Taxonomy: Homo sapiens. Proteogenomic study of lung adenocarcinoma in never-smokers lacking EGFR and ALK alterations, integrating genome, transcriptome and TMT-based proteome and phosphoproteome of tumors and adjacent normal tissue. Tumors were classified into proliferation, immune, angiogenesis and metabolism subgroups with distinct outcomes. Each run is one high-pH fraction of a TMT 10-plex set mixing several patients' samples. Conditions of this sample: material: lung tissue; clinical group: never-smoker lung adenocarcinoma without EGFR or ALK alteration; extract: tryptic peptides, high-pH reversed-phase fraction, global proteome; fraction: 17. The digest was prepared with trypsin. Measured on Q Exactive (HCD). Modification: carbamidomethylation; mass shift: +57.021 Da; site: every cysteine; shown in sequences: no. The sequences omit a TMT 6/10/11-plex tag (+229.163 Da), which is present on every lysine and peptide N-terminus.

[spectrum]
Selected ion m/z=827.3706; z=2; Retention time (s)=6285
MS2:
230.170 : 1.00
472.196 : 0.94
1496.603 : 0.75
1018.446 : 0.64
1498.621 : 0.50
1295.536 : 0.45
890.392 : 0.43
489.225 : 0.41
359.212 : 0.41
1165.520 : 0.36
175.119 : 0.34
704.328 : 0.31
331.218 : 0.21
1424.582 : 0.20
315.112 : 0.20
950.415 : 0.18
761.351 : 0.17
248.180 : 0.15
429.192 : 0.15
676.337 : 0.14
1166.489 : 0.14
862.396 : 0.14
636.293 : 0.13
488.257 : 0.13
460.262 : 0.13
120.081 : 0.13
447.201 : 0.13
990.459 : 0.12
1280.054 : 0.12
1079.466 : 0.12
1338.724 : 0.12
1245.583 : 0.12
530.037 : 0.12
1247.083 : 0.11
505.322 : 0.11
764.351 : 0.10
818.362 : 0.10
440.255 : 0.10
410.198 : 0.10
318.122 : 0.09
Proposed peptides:
#1 EESEGEQFPGCR 0.99
PTMs: only the fixed ones | Elemental formula: C65[13C]4H105N18[15N]O26S | Calculated mass: 1652.7303 Da | Precursor error: -2.2 ppm | Intensity explained: 74% | Cleavages seen: 9 of 11 | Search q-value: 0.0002 | Organism: Homo sapiens | Order not shown by the fragments: P9-C11
Annotation: 175.119: y1 | 489.225: y4 | 636.293: y5 | 764.351: y6 | 447.201: y7++ | 950.415: y8 | 1079.466: y9 | 1166.489: y10 | 1295.536: y11 | 359.212: b1 | 488.257: b2 | 704.328: b4 | 761.351: b5 | 890.392: b6 | 1018.446: b7 | 1165.520: b8 | 318.122: y2-NH3 | 472.196: y4-NH3 | 331.218: a1 | 460.262: a2 | 676.337: a4 | 862.396: a6 | 990.459: a7 | 818.362: precursor-H2O++ | 315.112: PGC internal | 120.081: imm F | 230.170: whole tag